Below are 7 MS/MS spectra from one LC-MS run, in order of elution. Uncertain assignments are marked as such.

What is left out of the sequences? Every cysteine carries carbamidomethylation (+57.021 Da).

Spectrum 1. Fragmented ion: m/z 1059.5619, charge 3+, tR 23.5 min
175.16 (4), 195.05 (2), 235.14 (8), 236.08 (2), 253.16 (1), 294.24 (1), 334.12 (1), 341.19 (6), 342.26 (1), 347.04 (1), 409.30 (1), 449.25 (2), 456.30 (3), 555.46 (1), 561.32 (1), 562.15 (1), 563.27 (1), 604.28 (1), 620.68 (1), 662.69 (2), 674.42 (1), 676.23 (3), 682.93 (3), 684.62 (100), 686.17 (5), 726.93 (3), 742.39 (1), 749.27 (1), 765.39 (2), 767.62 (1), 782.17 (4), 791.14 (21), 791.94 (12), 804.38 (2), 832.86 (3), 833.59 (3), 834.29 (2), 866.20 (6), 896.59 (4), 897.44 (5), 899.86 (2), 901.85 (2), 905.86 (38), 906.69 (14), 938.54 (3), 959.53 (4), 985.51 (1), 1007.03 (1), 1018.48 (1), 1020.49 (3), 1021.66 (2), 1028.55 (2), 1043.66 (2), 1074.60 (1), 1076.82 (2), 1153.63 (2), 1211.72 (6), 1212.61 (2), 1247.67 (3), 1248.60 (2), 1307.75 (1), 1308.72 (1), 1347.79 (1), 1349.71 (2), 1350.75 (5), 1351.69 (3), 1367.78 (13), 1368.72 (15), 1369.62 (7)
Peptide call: GALGAVGTGAFGHTGGRLLQATAFGLSHIPDAR [35%]; or NALFDLPPYRGTWPQIWIAAHGPRMLR [20%]; or anything else [45%]
Different peptides fit this precursor.
Annotated peaks (best match):
ion	m/z
b9	684.62
b18++	791.14
b6++	235.14
y23++	1211.72
b12	959.53
y1	175.16
b18-H2O++	782.17

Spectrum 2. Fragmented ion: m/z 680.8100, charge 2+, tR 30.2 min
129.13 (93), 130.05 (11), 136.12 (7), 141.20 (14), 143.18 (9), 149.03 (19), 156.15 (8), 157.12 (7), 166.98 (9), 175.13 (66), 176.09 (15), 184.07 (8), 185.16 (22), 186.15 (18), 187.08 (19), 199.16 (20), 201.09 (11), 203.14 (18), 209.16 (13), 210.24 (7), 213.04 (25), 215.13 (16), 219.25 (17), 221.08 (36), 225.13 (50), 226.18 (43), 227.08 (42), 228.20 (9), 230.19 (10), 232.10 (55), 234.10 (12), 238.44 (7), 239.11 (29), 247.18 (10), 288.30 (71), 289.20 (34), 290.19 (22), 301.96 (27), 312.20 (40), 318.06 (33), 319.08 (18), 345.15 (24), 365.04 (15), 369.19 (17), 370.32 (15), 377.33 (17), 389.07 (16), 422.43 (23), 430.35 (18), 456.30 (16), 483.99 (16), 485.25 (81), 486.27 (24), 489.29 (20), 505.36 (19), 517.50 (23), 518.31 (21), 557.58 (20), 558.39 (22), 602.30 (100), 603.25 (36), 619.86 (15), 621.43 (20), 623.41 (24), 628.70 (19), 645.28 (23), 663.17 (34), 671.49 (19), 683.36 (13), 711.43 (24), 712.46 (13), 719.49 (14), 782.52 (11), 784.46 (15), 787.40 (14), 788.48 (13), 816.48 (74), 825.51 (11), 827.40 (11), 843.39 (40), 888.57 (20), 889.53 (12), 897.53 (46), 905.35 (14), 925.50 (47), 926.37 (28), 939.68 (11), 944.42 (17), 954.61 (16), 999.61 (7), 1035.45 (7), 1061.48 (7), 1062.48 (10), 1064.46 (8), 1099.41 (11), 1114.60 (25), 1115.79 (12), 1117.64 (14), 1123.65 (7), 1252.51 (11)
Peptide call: WTEADVPDQSGR [80%]; or SDDVTPTFADHR [10%]
Different peptides fit this precursor.
Annotated peaks (best match):
ion	m/z
b2	288.30
y1	175.13
y2	232.10
y9	944.42
a3	389.07
y2-NH3	215.13

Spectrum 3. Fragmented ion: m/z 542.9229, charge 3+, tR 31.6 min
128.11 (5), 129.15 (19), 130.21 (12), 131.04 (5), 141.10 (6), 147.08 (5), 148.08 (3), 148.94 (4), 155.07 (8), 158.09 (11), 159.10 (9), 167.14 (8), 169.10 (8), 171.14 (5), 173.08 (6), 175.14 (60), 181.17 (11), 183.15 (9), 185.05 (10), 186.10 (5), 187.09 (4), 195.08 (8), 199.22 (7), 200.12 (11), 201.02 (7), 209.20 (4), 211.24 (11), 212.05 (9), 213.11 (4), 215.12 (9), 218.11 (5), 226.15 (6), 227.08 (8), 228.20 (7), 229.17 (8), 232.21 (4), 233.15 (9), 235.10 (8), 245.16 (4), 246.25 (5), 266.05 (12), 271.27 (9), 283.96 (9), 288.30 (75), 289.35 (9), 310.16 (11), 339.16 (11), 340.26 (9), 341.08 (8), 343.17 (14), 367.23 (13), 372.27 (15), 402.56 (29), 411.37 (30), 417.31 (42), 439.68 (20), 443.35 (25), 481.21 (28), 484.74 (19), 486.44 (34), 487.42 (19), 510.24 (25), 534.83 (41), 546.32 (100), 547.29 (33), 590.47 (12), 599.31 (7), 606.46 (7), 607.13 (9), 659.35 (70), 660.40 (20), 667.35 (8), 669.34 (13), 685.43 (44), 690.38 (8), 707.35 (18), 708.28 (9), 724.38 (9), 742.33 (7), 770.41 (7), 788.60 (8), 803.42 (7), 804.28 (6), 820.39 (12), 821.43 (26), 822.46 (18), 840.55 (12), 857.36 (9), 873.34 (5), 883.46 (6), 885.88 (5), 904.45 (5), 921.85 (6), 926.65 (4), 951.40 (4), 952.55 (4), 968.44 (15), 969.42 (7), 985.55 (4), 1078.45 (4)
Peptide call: ASAHGGPENM(+15.99)IEELR [99%]
From protein: Acetyl-coenzyme A synthetase (acsA, A0R5G1) | Residues the ladder does not order: A1-H4, P7-E8
Annotated peaks:
ion	m/z
y4	546.32
y2	288.30
y5	659.35
y1	175.14
y3	417.31
y4 iso1	547.29
b9++	411.37
b6	481.21
b9	821.43
y5 iso1	660.40
b10++	484.74
b8	707.35
b10	968.44
b4	367.23
a4	339.16
y1-NH3	158.09
b8 iso1	708.28
b9-H2O	803.42
b10 iso1	969.42
b2-H2O	141.10
y3++	209.20
b10-NH3	951.40

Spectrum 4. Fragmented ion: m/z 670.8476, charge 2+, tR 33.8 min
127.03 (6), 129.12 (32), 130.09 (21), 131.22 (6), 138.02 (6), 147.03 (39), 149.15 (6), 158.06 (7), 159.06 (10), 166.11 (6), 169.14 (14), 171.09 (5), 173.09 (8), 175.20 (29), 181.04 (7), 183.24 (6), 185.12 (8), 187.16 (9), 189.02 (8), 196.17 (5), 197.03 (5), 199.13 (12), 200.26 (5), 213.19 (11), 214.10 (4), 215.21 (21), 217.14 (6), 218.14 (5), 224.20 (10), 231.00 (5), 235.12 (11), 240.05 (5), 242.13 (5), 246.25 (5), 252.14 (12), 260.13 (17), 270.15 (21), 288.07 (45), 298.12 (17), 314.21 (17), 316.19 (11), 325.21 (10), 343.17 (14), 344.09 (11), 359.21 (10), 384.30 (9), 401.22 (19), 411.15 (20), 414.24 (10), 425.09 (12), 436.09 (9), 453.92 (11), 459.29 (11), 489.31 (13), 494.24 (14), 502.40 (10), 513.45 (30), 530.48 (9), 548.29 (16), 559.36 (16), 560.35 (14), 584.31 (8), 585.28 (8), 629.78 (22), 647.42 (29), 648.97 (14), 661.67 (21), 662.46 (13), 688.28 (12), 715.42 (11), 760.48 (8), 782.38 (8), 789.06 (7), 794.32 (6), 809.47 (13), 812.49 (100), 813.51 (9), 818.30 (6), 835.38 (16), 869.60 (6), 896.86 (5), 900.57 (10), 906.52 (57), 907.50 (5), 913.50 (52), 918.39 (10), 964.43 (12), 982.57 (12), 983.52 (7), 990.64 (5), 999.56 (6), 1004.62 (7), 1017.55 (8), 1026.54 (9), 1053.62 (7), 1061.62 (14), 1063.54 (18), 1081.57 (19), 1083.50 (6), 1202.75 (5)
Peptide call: ESAM(+15.99)PHLAEVIK [99%]
Residues the ladder does not order: E1-S2, H6-L7, A8-E9
Annotated peaks:
ion	m/z
y8	906.52
b3	288.07
y1	147.03
y1-H2O	129.12
b3-H2O	270.15
parent-H2O++	661.67
b10	1081.57
b10-H2O	1063.54
y2 or a3	260.13
b8-H2O	835.38
y5	559.36
y7	809.47
b9-H2O	964.43
b2-H2O	199.13
y8++	453.92
y3	359.21
a2	189.02
b7	782.38
y9	1053.62
b2	217.14
y8 iso1	907.50
y2-H2O	242.13

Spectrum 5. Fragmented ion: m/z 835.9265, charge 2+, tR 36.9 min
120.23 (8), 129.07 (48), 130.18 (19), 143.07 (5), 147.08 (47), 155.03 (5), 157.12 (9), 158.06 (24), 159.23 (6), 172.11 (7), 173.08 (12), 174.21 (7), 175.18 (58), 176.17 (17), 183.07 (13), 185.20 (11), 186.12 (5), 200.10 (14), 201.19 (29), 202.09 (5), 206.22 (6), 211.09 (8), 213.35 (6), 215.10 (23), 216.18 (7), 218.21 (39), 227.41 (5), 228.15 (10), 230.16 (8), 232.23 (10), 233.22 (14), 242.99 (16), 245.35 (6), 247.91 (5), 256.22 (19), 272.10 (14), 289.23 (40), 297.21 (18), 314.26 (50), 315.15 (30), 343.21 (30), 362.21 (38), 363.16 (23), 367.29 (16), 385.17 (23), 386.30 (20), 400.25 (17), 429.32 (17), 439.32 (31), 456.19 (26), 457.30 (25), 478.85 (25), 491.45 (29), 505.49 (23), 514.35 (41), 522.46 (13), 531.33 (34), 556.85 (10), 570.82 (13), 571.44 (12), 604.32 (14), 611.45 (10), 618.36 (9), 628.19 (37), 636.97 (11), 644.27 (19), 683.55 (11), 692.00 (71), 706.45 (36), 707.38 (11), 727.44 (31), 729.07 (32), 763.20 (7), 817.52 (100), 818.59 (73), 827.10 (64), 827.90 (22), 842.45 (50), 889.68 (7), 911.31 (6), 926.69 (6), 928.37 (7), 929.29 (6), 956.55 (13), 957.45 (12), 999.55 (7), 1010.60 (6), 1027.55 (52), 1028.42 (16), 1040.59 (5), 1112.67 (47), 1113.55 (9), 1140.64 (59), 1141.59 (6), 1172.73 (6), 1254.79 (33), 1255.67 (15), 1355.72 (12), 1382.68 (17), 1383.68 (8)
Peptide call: VDRQEVDNALNQAAK [99%]
From protein: Nucleotide-binding protein MSMEG_1165 (MSMEG_1165, A0QRM0) | Residues the ladder does not order: V1-D2, R3-Q4
Annotated peaks:
ion	m/z
b12++	692.00
parent-H2O++	827.10
b10	1140.64
b9	1027.55
b7	842.45
y1-H2O	129.07
y1	147.08
b9++ or y5-NH3	514.35
y3	289.23
y2	218.21
y5	531.33
b11	1254.79
y13++	729.07
b6	727.44
a3	343.21
y2-NH3	201.19
b8++	478.85
b2	215.10
y6	644.27
y4-NH3	400.25
b12	1382.68
b9 iso1	1028.42
b11 iso1	1255.67
y2-H2O	200.10
b8	956.55
y10++	522.46
b10++	570.82
b5-NH3	611.45
b12 iso1	1383.68
a9	999.55
b10 iso1	1141.59
b9-NH3	1010.60
y11	1172.73

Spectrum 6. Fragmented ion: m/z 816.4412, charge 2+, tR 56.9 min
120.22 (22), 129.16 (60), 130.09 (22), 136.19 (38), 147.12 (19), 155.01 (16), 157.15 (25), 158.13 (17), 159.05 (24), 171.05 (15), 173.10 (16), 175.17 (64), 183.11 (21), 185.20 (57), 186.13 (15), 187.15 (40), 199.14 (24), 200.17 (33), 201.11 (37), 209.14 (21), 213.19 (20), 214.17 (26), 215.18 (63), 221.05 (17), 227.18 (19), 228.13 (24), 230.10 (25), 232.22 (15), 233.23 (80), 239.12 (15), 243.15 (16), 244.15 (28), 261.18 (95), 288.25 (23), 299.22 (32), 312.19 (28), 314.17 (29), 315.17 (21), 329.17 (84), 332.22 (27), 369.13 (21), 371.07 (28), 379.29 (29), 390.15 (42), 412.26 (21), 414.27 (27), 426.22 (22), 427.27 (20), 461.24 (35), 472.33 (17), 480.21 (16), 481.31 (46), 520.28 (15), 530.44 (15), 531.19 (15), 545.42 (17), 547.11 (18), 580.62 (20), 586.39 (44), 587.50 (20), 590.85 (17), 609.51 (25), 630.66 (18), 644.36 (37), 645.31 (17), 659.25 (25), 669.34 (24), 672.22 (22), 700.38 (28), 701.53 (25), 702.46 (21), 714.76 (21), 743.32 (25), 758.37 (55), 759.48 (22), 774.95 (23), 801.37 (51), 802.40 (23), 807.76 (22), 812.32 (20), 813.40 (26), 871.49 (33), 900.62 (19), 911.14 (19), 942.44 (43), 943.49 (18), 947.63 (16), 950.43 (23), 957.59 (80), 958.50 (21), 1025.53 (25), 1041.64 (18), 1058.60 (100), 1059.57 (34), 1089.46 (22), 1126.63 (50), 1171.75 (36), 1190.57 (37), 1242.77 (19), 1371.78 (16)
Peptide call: FLEALTGVTNPEGKR [99%]
From protein: GMP synthase [glutamine-hydrolyzing] (guaA, A0QSV0) | Residues the ladder does not order: F1-L2, P11-K14
Annotated peaks:
ion	m/z
y10	1058.60
b2	261.18
a2	233.23
y9	957.59
y1	175.17
y7	801.37
b11-NH3	1126.63
y5	586.39
b3	390.15
y11	1171.75
b4	461.24
y10 iso1	1059.57
y6	700.38
b8-H2O	813.40
y1-H2O	157.15
y7 iso1	802.40
parent-H2O++	807.76
y9 iso1	958.50
y5 iso1	587.50
y8	900.62
y12	1242.77
y4-NH3	472.33
y13	1371.78
b2-H2O	243.15

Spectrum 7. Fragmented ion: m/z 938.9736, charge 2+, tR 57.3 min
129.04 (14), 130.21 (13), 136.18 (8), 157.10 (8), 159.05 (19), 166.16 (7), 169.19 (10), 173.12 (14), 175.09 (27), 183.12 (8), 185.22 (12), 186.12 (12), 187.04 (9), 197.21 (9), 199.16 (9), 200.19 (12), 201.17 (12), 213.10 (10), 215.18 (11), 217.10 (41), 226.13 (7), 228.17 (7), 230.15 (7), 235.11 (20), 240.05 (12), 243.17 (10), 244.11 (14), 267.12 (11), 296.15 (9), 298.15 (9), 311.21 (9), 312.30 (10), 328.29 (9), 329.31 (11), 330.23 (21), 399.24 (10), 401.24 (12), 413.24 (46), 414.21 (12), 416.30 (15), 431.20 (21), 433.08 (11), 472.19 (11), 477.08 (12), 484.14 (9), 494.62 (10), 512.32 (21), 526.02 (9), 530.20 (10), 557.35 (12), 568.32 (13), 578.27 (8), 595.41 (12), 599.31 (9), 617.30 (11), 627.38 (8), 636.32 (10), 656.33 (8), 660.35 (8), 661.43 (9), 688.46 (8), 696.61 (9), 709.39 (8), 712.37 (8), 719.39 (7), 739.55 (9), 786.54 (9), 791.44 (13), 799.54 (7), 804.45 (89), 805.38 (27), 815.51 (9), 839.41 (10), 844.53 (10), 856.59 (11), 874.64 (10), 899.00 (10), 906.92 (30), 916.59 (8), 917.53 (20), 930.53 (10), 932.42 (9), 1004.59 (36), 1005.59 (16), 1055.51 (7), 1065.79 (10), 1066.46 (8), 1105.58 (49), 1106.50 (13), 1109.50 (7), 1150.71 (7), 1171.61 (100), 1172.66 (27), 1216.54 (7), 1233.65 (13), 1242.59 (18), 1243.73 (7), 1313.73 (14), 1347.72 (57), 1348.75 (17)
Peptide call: SELTVNQTSLPAGYSGPR [99%]
From protein: DUF985 domain-containing protein (MSMEI_5464, I7GFJ5) | Residues the ladder does not order: S1-E2, P11-A12, G13-Y14, G16-P17
Annotated peaks:
ion	m/z
y8	804.45
y13	1347.72
y11	1105.58
b4-H2O	413.24
b2	217.10
y10	1004.59
y8 iso1	805.38
y1	175.09
b3	330.23
b4	431.20
b5-H2O	512.32
y9	917.53
y13 iso1	1348.75
y10 iso1	1005.59
y4	416.30
y11 iso1	1106.50
y12	1233.65
b4-H2O iso1	414.21
y3	329.31
y4-NH3	399.24
b5	530.20
y6	636.32
y3-H2O	311.21
b2-H2O	199.16
b6-NH3	627.38
y1-H2O	157.10
immonium Y	136.18
b10-H2O	1055.51
y12-NH3	1216.54

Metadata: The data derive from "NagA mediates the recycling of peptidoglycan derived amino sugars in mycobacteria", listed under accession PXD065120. The sample under study is from Mycolicibacterium smegmatis. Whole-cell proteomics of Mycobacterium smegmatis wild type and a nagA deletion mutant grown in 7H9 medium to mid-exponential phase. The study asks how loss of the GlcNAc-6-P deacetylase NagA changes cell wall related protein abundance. Sample conditions: material: whole cells; medium: Middlebrook 7H9; time: mid-exponential phase (OD600 0.8); genotype: wild type. For digestion, trypsin was used. Acquisition was done on Orbitrap Fusion. The fragment scans are low resolution (about ±0.5 m/z).